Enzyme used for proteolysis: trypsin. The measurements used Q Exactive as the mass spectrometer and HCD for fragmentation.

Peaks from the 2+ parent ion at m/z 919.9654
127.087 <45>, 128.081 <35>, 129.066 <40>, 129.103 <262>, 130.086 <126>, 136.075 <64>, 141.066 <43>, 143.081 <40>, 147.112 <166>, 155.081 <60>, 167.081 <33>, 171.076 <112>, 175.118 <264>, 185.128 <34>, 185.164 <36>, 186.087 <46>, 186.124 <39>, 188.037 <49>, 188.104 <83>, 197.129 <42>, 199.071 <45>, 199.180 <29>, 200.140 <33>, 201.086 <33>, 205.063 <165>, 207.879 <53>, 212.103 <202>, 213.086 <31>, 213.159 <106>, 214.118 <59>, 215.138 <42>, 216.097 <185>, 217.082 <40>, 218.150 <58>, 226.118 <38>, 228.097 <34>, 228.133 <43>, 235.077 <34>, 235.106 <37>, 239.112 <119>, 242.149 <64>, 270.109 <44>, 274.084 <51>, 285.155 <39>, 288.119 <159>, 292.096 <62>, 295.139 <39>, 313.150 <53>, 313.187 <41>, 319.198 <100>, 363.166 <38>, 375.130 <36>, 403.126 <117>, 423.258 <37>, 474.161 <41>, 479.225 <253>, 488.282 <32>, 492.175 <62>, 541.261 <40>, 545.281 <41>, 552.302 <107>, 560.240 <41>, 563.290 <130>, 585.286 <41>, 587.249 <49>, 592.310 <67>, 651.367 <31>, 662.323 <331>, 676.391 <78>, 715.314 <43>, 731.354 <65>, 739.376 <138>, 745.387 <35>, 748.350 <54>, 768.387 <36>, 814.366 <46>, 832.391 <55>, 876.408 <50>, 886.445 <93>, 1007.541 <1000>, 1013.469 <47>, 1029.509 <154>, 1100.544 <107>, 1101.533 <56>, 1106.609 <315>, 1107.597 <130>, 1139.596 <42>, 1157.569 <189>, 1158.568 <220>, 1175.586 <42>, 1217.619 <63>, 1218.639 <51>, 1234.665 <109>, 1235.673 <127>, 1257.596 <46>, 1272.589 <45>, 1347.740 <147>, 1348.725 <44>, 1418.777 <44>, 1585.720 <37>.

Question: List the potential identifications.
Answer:
1) GM[+15.9949]SEALQVPASTVEYLK (0.99)

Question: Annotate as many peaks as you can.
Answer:
* 1007.54 = y9
* 1106.61 = y10
* 129.10 = y1-H2O
* 147.11 = y1
* 205.06 = b2
* 288.12 = SEA internal
* 1347.74 = y12
* 1235.67 = y11 M+1
* 130.09 = y1-NH3
* 403.13 = b4-H2O
* 1234.67 = y11
* 552.30 = y4
* 136.08 = Imm-Y
* 492.18 = b5
* 292.10 = b3
* 832.39 = b8
* 274.08 = b3-H2O
* 587.25 = b6-H2O
* 814.37 = b8-H2O
* 1418.78 = y13
* 270.11 = SEA-H2O internal
* 141.07 = b2-CH4SO
* 715.31 = b7-H2O
* 313.19 = ALQ internal
* 474.16 = b5-H2O
* 585.29 = PASTVE internal
* 541.26 = b6-CH4SO
* 423.26 = y3
* 768.39 = b8-CH4SO
* 228.10 = b3-CH4SO
* 651.37 = y5